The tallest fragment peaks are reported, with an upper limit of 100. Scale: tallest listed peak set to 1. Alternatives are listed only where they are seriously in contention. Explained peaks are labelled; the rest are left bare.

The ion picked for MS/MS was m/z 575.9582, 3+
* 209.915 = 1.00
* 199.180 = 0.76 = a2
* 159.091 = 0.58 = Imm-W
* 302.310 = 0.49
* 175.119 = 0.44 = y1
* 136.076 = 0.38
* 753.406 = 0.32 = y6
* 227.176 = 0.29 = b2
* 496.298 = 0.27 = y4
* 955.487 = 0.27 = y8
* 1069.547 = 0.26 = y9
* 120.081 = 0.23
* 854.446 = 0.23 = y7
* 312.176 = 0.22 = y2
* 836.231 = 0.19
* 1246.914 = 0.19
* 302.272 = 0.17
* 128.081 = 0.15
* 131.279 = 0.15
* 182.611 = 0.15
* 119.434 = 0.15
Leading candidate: LLEDWNTTQEALHR, firm
Modifications: none | Theoretical neutral mass: 1724.8482 Da | Source protein: Alpha-1,4 glucan phosphorylase (G6F51_008456, A0A9P6Y6E5) | Protein positions: 318-331 | Taxon: Rhizopus oryzae | Measured neutral mass: 1724.853 Da

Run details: Organisms in this study: Hordeum vulgare and Rhizopus arrhizus. Sample conditions: treatment: solid-state fermentation with Rhizopus oryzae; material: brewer's spent grain. enzyme=trypsin. For these measurements the instrument was Q Exactive HF and fragmentation was done by HCD.